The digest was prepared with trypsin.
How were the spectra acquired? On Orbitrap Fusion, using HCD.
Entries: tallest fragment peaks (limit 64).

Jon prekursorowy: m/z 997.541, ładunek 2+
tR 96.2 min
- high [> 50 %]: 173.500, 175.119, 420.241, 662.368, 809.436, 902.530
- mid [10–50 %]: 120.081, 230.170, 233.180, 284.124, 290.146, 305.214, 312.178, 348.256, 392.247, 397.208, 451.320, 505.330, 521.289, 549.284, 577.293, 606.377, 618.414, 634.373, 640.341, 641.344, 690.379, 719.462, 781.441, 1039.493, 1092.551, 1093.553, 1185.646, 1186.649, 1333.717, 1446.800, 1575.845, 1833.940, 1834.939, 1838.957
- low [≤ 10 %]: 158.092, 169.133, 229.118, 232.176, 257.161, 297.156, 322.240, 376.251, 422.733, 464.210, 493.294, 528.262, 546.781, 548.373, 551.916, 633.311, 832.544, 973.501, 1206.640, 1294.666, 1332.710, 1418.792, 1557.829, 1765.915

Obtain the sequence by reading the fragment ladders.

A neutral mass of 1993.067 Da follows from the precursor at m/z 997.541 with charge 2+.

Beginning at water plus a proton (19.018), read the y ions from the C-terminus:
y1 175.119: +156.101 = R
y2 290.146: +115.027 = D
y4 464.210: +174.064 = a gap consistent with S + S
y5 577.293: +113.083 = L/I
y6 690.379: +113.086 = L/I
y8 902.530: +212.151 = a gap (could be L/I + V, in either order)
y? 1185.646: +283.116 = a gap (could be P + W, in either order)
y? 1332.710: +147.064 = F
The last y ion falls 661.36 short of MH+, which corresponds to an unresolved gap

Start at 1.007 (a proton) and follow the b series from the N-terminus:
b1 420.241: +419.234 = D with the terminal +304.21
b2 549.284: +129.043 = E
b3 662.368: +113.084 = L/I
b4 809.436: +147.068 = F
b? 1092.551: +283.115 = a gap (could be P + W, in either order)

Sequence with mass gaps: (tmtpro)-DELF<gap 283.115><gap 212.151>LL<gap 174.064>DR. I and L are not distinguished.

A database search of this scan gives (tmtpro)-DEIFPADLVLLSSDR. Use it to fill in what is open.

- PAD: calculated 283.117, observed 283.115
- LV: calculated 212.152, observed 212.151
- SS: calculated 174.064, observed 174.064
Total: 1993.069 Da calculated, 1993.067 Da from the precursor.

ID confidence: 99%
Assigned peaks:
120.08,immonium F
158.09,y1-NH3
175.12,y1
229.12,internal-DL
284.12,internal-PAD
290.15,y2
305.21,tag ion
392.25,a1
397.21,internal-PADL
420.24,b1
464.21,y4
521.29,a2
549.28,b2
577.29,y5
634.37,a3
662.37,b3
690.38,y6
781.44,a4
809.44,b4
902.53,y8
1092.55,b7
1093.55,b7 M+1
1185.65,y11
1186.65,y11 M+1
1332.71,y12